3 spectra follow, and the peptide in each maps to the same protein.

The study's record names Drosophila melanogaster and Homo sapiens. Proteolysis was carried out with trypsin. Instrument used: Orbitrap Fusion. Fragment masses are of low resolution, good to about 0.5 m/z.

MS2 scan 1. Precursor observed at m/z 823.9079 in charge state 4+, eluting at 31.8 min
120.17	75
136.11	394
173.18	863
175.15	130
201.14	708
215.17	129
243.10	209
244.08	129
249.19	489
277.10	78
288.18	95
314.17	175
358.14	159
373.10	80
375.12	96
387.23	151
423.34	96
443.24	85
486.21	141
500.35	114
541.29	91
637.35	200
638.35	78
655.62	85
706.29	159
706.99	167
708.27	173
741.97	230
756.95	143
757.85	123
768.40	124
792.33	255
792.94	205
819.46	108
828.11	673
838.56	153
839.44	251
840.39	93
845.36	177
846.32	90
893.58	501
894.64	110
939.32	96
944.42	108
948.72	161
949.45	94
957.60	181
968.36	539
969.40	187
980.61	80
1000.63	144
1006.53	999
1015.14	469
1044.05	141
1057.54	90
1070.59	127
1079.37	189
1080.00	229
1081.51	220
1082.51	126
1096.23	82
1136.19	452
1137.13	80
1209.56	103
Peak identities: 175.15 [y1]; 708.27 [y6]; 845.36 [y7]; 423.34 [y7++]; 944.42 [y8]; 1057.54 [y9]; 756.95 [y13++]; 838.56 [y14++]; 1096.23 [y18++]; 1006.53 [y25+++]; 1044.05 [y26+++]; 277.10 [b2]; 249.19 [a2]; 136.11 [imm Y]; 846.32 [y7 isotope]
Interpretation: YIDSNEDHQLEC(cam)LYTLQLLVHGLEHPR (firm)

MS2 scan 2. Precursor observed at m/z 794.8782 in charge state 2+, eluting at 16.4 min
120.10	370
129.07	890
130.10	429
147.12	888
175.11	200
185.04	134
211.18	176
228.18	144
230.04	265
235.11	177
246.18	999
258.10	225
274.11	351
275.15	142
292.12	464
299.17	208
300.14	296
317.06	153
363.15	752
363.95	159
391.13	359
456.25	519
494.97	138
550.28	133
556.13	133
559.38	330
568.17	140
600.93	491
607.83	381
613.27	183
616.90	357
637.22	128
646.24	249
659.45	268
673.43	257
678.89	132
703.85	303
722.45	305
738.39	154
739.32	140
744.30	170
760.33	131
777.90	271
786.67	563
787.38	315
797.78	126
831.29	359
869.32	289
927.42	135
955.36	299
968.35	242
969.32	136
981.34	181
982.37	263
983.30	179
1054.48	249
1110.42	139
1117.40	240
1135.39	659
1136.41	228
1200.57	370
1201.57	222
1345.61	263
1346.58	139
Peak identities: 147.12 [y1]; 981.34 [y8]; 230.04 [b2]; 317.06 [b3]; 129.07 [y1-H2O]; 258.10 [y2-NH3]; 299.17 [b3-H2O]; 300.14 [b3-NH3]; 120.10 [imm F]
Interpretation: DNSYKLESETFQK (firm)

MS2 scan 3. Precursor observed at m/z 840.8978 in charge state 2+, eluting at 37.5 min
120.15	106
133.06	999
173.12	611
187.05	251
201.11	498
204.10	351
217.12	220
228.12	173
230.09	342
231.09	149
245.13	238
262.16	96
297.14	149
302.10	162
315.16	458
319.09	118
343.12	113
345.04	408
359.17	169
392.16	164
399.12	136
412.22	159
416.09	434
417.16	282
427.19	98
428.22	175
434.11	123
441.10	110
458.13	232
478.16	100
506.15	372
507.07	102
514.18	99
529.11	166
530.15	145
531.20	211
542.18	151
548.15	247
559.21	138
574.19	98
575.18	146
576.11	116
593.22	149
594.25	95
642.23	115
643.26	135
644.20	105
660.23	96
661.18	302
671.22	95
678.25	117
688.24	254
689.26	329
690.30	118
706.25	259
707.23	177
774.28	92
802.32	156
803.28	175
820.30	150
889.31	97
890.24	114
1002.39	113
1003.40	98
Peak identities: 133.06 [y1]; 204.10 [y2]; 319.09 [y3]; 434.11 [y4]; 548.15 [y5]; 661.18 [y6]; 774.28 [y7]; 201.11 [b2]; 315.16 [b3]; 412.22 [b4]; 559.21 [b5]; 706.25 [b6]; 820.30 [b7]; 187.05 [y2-NH3]; 302.10 [y3-NH3]; 416.09 [y4-H2O]; 643.26 [y6-H2O]; 297.14 [b3-H2O]; 542.18 [b5-NH3]; 688.24 [b6-H2O]; 689.26 [b6-NH3]; 802.32 [b7-H2O]; 889.31 [b8-H2O]; 1002.39 [b9-H2O]; 173.12 [a2]; 678.25 [a6]; 531.20 [y5-NH3 or a5]; 120.15 [imm F]; 690.30 [b6-NH3 isotope]
Interpretation: SLNPFFNSLLNDDAN (firm)

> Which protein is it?
Eukaryotic translation initiation factor 4G1, isoform B (eIF4G1, A8DZ29, Drosophila melanogaster).